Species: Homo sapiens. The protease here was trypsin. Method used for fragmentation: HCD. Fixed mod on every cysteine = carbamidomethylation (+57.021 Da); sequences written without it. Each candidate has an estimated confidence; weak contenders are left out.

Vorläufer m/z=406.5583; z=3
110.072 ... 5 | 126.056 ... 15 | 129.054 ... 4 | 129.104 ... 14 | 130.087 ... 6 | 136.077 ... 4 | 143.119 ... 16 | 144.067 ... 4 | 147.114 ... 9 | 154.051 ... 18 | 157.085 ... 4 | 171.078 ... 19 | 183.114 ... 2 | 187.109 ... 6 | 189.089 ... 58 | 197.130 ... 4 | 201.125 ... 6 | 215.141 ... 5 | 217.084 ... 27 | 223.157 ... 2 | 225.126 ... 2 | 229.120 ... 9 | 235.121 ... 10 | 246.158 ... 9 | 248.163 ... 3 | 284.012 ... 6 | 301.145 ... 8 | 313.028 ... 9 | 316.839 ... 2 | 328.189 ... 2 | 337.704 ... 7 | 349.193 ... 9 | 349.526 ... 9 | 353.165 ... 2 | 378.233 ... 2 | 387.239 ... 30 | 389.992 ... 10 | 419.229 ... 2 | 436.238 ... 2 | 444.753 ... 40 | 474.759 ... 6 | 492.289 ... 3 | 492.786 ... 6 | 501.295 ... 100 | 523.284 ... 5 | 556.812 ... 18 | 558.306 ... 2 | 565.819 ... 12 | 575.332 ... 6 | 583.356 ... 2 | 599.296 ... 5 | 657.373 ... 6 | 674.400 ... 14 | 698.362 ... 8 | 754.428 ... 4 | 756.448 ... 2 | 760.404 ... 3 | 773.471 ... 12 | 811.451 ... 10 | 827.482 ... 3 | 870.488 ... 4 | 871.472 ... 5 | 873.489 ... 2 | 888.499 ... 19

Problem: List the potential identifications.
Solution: {"SELDVVRGNTK": "99%"}

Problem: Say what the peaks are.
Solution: 147.114 is y_1 | 248.163 is y_2 | 419.229 is y_4 | 575.332 is y_5 | 674.400 is y_6 | 337.704 is y_6++ | 773.471 is y_7 | 387.239 is y_7++ | 888.499 is y_8 | 444.753 is y_8++ | 501.295 is y_9++ | 565.819 is y_10++ | 217.084 is b_2 | 129.104 is y_1-H2O | 130.087 is y_1-NH3 | 558.306 is y_5-NH3 | 657.373 is y_6-NH3 | 756.448 is y_7-NH3 | 378.233 is y_7-H2O++ | 870.488 is y_8-H2O | 871.472 is y_8-NH3 | 436.238 is y_8-NH3++ | 492.289 is y_9-H2O++ | 492.786 is y_9-NH3++ | 556.812 is y_10-H2O++ | 189.089 is a_2 | 201.125 is int LD-CO | 229.120 is int LD | 328.189 is int LDV

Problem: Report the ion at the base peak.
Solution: m/z 501.295 is identified as y_9++, representing the last 9 residues (LDVVRGNTK), charge 2+.

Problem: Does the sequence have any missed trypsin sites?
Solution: 1 altogether: after R7.

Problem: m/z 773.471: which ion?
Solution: m/z 773.471, ion y_7, the last 7 residues (VVRGNTK), charge 1+.

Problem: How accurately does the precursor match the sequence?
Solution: Computed m/z 406.5543, giving +9.8 ppm error.